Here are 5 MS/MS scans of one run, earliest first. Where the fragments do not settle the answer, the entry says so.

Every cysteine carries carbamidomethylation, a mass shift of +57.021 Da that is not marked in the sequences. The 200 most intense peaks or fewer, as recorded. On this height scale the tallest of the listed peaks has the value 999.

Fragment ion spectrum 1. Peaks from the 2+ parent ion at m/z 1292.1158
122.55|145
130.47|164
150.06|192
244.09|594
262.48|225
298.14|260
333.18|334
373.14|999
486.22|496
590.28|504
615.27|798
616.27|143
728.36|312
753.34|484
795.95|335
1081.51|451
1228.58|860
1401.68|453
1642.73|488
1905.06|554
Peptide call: NEELEIVNNQTAFTNLYEQGEK
Confidence in the match: probable
Assigned peaks: 244.09 = b2, 333.18 = y3, 373.14 = b3, 486.22 = b4, 590.28 = y5, 615.27 = b5, 616.27 = b5 isotope, 728.36 = b6, 753.34 = y6, 1081.51 = y9, 1228.58 = y10

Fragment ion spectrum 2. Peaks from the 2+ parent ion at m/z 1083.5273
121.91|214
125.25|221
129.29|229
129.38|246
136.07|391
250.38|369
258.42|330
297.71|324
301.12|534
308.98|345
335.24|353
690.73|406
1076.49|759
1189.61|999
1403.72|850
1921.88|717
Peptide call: ENGYADLTIIDLDSEQEIK
Confidence in the match: uncertain
Assigned peaks: 136.07 = imm Y, 301.12 = b3, 1076.49 = y9, 1189.61 = y10, 1403.72 = y12

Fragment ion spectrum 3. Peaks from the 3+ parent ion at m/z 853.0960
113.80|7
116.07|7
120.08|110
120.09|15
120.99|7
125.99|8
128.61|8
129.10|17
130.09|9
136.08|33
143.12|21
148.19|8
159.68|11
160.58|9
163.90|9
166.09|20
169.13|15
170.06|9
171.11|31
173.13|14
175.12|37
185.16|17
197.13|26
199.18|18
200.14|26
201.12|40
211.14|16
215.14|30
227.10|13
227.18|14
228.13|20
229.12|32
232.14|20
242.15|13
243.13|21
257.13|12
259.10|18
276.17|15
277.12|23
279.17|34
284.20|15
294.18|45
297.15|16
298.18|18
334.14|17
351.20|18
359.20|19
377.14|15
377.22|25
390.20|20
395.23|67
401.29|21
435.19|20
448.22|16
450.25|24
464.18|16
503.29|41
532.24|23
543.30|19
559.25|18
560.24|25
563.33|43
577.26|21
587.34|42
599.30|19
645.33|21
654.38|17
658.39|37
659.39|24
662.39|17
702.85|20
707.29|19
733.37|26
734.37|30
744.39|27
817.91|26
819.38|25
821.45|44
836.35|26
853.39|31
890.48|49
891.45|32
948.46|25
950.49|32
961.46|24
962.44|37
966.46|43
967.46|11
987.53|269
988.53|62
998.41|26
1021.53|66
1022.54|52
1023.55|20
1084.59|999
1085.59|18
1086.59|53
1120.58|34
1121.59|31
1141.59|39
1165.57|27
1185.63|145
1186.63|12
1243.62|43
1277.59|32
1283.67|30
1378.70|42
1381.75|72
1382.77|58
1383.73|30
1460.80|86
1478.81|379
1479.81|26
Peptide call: [+42.0106]-AMNFKVFDNSQLVAEYAADIIR
Confidence in the match: probable
Assigned peaks: 120.08 = imm F, 136.08 = imm Y, 175.12 = y1, 294.18 = y5 2+, 401.29 = y3, 587.34 = y5, 658.39 = y6, 659.39 = y6 isotope, 733.37 = b6, 821.45 = y7, 950.49 = y8, 1021.53 = y9, 1120.58 = y10, 1121.59 = y10 isotope

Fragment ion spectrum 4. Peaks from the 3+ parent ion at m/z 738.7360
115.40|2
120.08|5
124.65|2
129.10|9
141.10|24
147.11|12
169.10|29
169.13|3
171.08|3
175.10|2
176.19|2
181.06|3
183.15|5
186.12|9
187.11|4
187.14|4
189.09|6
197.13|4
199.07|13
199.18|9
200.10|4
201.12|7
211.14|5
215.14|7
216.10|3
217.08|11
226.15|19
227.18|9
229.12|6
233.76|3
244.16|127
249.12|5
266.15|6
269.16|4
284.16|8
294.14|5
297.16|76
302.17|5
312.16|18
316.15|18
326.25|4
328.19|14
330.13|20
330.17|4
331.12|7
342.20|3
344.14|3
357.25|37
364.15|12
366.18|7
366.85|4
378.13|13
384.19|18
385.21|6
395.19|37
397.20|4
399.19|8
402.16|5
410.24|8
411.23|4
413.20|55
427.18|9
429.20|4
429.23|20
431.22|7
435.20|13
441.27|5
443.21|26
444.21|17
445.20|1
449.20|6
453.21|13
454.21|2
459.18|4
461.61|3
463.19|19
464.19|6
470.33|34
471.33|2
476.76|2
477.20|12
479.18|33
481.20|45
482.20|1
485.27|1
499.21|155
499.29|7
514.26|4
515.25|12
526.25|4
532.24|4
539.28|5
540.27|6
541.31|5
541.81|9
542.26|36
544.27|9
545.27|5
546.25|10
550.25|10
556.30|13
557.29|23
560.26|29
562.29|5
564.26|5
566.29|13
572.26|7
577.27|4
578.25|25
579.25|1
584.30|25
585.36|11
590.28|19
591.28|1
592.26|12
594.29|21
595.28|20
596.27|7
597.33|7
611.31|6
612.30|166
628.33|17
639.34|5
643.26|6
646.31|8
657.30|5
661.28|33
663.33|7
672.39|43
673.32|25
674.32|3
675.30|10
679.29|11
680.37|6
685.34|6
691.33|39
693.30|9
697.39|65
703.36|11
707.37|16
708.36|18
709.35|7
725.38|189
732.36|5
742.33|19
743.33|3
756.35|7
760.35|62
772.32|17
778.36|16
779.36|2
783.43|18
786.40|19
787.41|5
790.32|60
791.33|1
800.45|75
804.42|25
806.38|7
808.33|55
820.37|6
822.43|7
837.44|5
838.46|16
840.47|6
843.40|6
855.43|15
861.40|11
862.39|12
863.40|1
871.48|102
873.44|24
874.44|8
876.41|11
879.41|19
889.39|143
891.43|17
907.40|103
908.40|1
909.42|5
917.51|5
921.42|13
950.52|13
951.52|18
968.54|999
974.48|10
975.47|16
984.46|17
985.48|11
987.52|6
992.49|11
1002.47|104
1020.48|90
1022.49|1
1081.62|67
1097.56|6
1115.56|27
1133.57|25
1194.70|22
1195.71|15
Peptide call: ESLTFDDVLLIPAQSDILPK
Confidence in the match: secure
Assigned peaks: 120.08 = imm F, 129.10 = y1-H2O, 141.10 = PA-CO internal, 147.11 = y1, 169.10 = PA internal, 183.15 = IP-CO internal, 187.14 = LT-CO internal, 189.09 = a2, 197.13 = LT-H2O internal, 199.07 = b2-H2O, 199.18 = LL-CO internal, 200.10 = AQ internal, 201.12 = SL internal, 211.14 = IP internal, 215.14 = LT internal, 216.10 = QS internal, 217.08 = b2, 226.15 = y2-H2O, 227.18 = LL internal, 229.12 = DI internal, 244.16 = y2, 249.12 = TF internal, 297.16 = PAQ internal, 302.17 = a3, 312.16 = b3-H2O, 316.15 = SDI internal, 326.25 = VLL internal, 328.19 = y6-NH3 2+, 330.13 = DDV internal, 330.17 = b3, 331.12 = QSD internal, 342.20 = DIL internal, 357.25 = y3, 364.15 = TFD internal, 378.13 = FDD internal, 384.19 = PAQS internal, 402.16 = AQSD internal, 410.24 = IPAQ internal, 413.20 = b4-H2O, 429.23 = SDIL internal, 441.27 = DVLL internal, 443.21 = DDVL internal, 444.21 = QSDI internal, 470.33 = y4, 471.33 = y4 isotope, 477.20 = FDDV internal, 479.18 = TFDD internal, 499.21 = PAQSD internal, 541.31 = y10 2+, 585.36 = y5, 612.30 = PAQSDI internal, 672.39 = y6, 675.30 = b6-H2O, 693.30 = b6, 783.43 = y7-NH3, 790.32 = b7-H2O, 791.33 = b7-H2O isotope, 800.45 = y7, 808.33 = b7, 871.48 = y8, 879.41 = a8, 889.39 = b8-H2O, 907.40 = b8, 908.40 = b8 isotope, 951.52 = y9-NH3, 968.54 = y9, 992.49 = a9, 1002.47 = b9-H2O, 1020.48 = b9, 1081.62 = y10, 1115.56 = b10-H2O, 1133.57 = b10, 1194.70 = y11, 1195.71 = y11 isotope

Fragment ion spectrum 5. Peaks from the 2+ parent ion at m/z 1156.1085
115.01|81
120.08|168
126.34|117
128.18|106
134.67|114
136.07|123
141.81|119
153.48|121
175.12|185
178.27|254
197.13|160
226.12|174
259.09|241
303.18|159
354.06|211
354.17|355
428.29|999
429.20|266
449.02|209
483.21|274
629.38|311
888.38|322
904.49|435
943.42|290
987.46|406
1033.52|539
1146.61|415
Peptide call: [-17.0265]-QLEEYNQVELLADLELPLAK
Confidence in the match: probable
Assigned peaks: 136.07 = imm Y, 197.13 = a2, 354.17 = b3, 428.29 = y4, 429.20 = ADLE internal, 483.21 = b4, 888.38 = b7, 987.46 = b8

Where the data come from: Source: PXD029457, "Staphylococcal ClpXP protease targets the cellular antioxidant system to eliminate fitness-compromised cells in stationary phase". The sample material stems from Staphylococcus aureus. 100 µg protein reduced (DTT), alkylated (iodoacetamide), trypsin digested, C18 cleaned; 500 ng on 50 cm PepMap C18 nanoLC, 155 min gradient; Orbitrap Fusion Lumos DDA, HCD, MS1 120k, MS2 30k. Digestion of the proteins employed trypsin. Instrument = Orbitrap Fusion Lumos.